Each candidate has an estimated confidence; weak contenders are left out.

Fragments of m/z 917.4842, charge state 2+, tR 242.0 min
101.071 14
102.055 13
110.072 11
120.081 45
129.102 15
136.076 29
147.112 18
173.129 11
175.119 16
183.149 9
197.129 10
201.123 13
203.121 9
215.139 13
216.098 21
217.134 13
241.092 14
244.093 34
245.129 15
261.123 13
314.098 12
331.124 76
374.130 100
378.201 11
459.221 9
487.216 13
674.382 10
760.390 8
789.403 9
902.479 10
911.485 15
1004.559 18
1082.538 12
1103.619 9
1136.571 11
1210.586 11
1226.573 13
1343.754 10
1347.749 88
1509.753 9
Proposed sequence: [Carbamyl]-SQDIPFVSTDIINTLK, probability 0.90
Mods: carbamylation on the N-terminus; Elemental formula: C81H132N20O28; Mass error: +1.0 ppm; Intensity explained: 45%; Organism: Homo sapiens; Order not fixed by the main ion series: S1-D3, P5-F6, S8-L15
Fragment matches: 101.071 [imm. Q], 120.081 [imm. F], 129.102 [y1-H2O], 147.112 [y1], 241.092 [b2-H2O], 374.130 [b3], 459.221 [a4], 487.216 [b4], 674.382 [y12 2+], 1004.559 [y9], 1103.619 [y10], 1347.749 [y12]

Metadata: Origin (species): Homo sapiens. The sample: material: cell line; strain: TOV112DR. Proteolytic enzyme: trypsin. Peptides were fragmented with HCD.